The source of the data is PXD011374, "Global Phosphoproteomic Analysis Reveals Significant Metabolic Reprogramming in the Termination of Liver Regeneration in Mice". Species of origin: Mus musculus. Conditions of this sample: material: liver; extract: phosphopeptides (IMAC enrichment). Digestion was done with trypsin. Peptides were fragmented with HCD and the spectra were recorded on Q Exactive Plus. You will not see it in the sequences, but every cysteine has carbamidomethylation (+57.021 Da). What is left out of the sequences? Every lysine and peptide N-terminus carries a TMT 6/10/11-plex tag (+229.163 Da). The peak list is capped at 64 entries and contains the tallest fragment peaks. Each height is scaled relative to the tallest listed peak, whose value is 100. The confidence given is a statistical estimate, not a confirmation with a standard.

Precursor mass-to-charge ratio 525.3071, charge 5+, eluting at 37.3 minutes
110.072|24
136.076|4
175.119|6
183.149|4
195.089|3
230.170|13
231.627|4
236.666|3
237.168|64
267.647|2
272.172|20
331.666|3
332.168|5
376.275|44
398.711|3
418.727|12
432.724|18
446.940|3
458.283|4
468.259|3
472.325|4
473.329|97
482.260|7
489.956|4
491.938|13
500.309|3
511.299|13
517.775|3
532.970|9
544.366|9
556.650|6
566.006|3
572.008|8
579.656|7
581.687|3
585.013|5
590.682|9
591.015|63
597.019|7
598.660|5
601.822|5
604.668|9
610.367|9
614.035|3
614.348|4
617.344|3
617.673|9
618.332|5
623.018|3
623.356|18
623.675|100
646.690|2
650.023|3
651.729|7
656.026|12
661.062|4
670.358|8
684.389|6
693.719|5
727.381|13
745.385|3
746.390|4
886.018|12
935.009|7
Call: KVSKQEEAS(ph)GGPLAPK (likely) / KVS(ph)KQEEASGGPLAPK (unlikely)
Positional isomers that this scan does not fully resolve.
Source protein: Vasodilator-stimulated phosphoprotein (Vasp, P70460)
Protein positions: 233-248
Protein's organism: Mus musculus
Labelled peaks (top candidate): intact tag at 230.170, y2++ at 237.168, y1 at 376.275, y2 at 473.329, y3 at 544.366, b10+++ at 604.668, b11+++ at 623.675, b12+++ at 656.026, b13+++ at 693.719, b11-H3PO4++ at 886.018, b11++ at 935.009